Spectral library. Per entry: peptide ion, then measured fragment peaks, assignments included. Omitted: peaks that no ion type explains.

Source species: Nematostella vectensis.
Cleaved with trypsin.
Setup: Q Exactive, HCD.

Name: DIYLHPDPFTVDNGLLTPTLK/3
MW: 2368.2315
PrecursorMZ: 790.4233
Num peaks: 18
201.124 999 a2
229.120 345 b2
242.188 178 y2-H2O
392.184 211 b3
458.300 864 y4
559.349 564 y5
642.329 233 b5
672.432 818 y6
792.872 156 b14++
842.539 251 y8
854.407 289 b7
947.475 151 b17-H2O++
956.582 166 y9
1054.586 192 y10-NH3
1071.606 311 y10
1098.541 249 b9
1181.568 290 b10-H2O
1199.578 178 b10
P(correct): 99%

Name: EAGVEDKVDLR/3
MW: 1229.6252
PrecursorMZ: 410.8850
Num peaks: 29
86.097 483 immonium L/I
102.056 156 a1
129.103 999 GV-CO internal
157.098 128 GV internal
173.093 114 a2
175.120 135 y1
183.077 230 b2-H2O
201.087 35 b2
201.124 28 VE-CO internal
228.135 29 AGV internal
229.119 54 VE internal
244.130 50 DK internal
271.177 28 y2-NH3
288.204 809 y2
307.187 17 y5-NH3++
315.701 86 y5++
339.167 31 b4-H2O
373.215 118 y6++
403.231 197 y3
428.732 356 y7-H2O++
437.737 103 y7++
487.269 38 y8++
502.300 159 y4
506.771 17 y9-H2O++
515.782 96 y9++
630.398 66 y5
745.427 80 y6
856.448 15 y7-H2O
874.467 93 y7
P(correct): 99%

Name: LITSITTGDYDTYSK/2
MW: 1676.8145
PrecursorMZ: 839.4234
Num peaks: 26
129.102 196 y1-H2O
136.076 545 immonium Y
171.076 54 TS-H2O internal
173.128 129 SI-CO internal
183.113 55 SI-H2O internal
189.086 123 TS internal
197.129 237 IT-H2O internal
199.181 999 a2
201.123 121 SI internal
215.139 68 IT internal
227.176 735 b2
234.145 73 y2
251.102 122 YS internal
302.169 68 ITS internal
328.222 150 b3
397.249 405 b4-H2O
415.253 203 b4
498.253 205 y4
510.326 64 b5-H2O
776.342 70 y6
1049.446 434 y9
1132.479 49 y10-H2O
1150.493 966 y10
1263.564 183 y11
1350.596 132 y12
1451.654 424 y13
P(correct): 99%